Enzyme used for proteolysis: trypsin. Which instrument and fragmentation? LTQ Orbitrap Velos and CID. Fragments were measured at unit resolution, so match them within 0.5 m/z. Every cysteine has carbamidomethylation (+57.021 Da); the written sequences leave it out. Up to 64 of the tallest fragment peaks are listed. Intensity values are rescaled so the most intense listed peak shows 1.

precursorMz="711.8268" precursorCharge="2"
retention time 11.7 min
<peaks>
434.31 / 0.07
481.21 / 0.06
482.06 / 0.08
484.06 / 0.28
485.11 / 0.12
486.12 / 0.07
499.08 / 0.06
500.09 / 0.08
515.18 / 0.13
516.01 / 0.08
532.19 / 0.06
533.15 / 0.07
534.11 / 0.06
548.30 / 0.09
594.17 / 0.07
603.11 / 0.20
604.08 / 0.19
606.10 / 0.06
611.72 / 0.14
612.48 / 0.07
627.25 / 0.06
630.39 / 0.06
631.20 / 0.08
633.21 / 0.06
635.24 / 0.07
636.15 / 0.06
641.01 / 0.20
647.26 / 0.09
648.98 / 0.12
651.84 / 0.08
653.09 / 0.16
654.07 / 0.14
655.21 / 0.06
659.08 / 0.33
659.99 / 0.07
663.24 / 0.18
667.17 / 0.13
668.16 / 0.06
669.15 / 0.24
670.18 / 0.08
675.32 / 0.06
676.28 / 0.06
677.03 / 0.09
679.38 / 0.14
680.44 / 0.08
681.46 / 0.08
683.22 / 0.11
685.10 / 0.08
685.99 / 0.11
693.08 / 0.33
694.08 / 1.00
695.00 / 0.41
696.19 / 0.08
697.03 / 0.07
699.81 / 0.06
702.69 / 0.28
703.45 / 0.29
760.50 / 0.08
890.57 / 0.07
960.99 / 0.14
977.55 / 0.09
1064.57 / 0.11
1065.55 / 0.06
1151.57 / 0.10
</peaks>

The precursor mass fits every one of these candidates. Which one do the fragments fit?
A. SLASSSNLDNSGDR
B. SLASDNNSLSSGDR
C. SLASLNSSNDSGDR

SLASSSNLDNSGDR, candidate A. Ion types: b and y; matched: 12 for A, 7 for B and 8 for C.

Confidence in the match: confident, 99%
Peak identities: 702.69 [parent-H2O^2]; 663.24 [y6]; 515.18 [b6-H2O]; 1064.57 [y10]; 1151.57 [y11]; 977.55 [y9]; 548.30 [y5]; 647.26 [b7]; 760.50 [b8]; 434.31 [y4]; 890.57 [y8]; 1065.55 [y10 M+1]; 630.39 [b7-NH3]